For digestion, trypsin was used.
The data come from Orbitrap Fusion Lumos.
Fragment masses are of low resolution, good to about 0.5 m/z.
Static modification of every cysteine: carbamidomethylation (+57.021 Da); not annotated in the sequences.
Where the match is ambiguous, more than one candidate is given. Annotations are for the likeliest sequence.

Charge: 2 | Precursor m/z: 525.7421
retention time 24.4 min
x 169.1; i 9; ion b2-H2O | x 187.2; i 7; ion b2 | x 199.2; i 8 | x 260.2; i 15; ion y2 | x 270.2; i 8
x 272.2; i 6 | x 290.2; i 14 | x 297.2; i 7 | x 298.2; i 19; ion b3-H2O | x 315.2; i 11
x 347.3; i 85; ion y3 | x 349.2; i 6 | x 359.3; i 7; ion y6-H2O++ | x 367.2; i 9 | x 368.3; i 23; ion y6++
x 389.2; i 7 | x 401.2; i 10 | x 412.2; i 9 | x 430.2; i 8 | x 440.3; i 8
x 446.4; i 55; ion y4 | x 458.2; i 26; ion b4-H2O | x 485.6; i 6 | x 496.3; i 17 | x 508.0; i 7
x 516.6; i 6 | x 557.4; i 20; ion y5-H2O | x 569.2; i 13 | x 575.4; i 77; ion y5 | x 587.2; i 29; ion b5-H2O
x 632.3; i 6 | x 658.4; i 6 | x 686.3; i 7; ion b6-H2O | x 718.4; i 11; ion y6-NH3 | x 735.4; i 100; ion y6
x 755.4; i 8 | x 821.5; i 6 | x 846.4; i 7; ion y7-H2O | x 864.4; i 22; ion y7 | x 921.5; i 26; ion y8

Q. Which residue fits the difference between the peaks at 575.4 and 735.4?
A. Gap: 160.0 | Match: cysteine (C) with carbamidomethylation | Residue mass: 160.0

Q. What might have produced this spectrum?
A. {"EGECEVSLK": 0.99}

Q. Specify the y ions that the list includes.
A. y2, y3, y4, y5, y6, y7 and y8.

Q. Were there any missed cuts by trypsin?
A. Missed sites: 0.

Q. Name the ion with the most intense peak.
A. At m/z 735.4 the ion is y6, which denotes the last 6 residues (CEVSLK), charge 1+.